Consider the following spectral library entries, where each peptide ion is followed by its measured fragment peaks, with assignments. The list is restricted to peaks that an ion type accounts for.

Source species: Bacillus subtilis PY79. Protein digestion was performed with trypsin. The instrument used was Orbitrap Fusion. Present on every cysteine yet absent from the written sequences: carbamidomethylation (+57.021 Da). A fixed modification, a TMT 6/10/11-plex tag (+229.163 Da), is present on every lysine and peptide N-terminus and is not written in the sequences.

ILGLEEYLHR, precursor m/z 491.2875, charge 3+
513.361 ... 100 [b3]
626.446 ... 37 [b4]
588.327 ... 33 [y4]
343.255 ... 29 [b1]
717.369 ... 27 [y5]
755.488 ... 26 [b5]
230.171 ... 26 [whole tag]
425.263 ... 25 [y3]
312.179 ... 24 [y2]
456.340 ... 24 [b2]
175.119 ... 23 [y1]
136.076 ... 22 [immonium Y]
846.412 ... 18 [y6]
884.531 ... 17 [b6]
598.451 ... 17 [a4]
102.055 ... 15 [immonium E]
315.260 ... 15 [a1]
110.072 ... 14 [immonium H]
828.402 ... 14 [y6-H2O]
295.152 ... 10 [y2-NH3]
699.359 ... 9 [y5-H2O]
727.493 ... 6 [a5]
856.536 ... 4 [a6]
251.151 ... 4 [int(LH)]
408.237 ... 3 [y3-NH3]
571.301 ... 3 [y4-NH3]
158.093 ... 3 [y1-NH3]
1047.594 ... 3 [b7]
428.345 ... 2 [a2]
485.366 ... 2 [a3]
223.156 ... 2 [int(LH-CO)]
241.083 ... 2 [int(EE-H2O)]
259.093 ... 2 [int(EE)]
414.215 ... 2 [int(YLH)]
Certainty: firm

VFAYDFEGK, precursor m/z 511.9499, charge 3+
825.437 ... 100 [b5]
433.298 ... 91 [y2]
547.346 ... 60 [b3]
120.081 ... 58 [immonium F]
562.342 ... 35 [y3]
476.308 ... 34 [b2]
136.076 ... 27 [immonium Y]
230.171 ... 26 [whole tag]
329.239 ... 22 [b1]
376.277 ... 18 [y1]
710.411 ... 17 [b4]
544.331 ... 15 [y3-H2O]
301.244 ... 10 [a1]
235.108 ... 9 [int(AY)]
519.351 ... 8 [a3]
709.411 ... 8 [y4]
682.415 ... 6 [a4]
448.313 ... 4 [a2]
279.098 ... 4 [int(YD)]
249.124 ... 4 [int(FE-CO)]
824.438 ... 4 [y5]
944.511 ... 3 [a6]
972.506 ... 3 [b6]
277.119 ... 3 [int(FE)]
207.113 ... 1 [int(AY-CO)]
797.439 ... 1 [a5]
Certainty: firm

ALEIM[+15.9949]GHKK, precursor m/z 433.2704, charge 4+
543.335 ... 100 [b3]
927.615 ... 70 [y4]
230.170 ... 62 [whole tag]
414.292 ... 53 [b2]
1010.653 ... 53 [y5-CH4SO]
733.534 ... 42 [y2]
301.208 ... 38 [b1]
870.594 ... 38 [y3]
376.276 ... 34 [y1]
515.340 ... 21 [a3]
110.071 ... 20 [immonium H]
656.420 ... 19 [b4]
386.297 ... 13 [a2]
273.213 ... 9 [a1]
102.055 ... 8 [immonium E]
1123.737 ... 8 [y6-CH4SO]
628.425 ... 6 [a4]
537.829 ... 3 [y5++]
Certainty: firm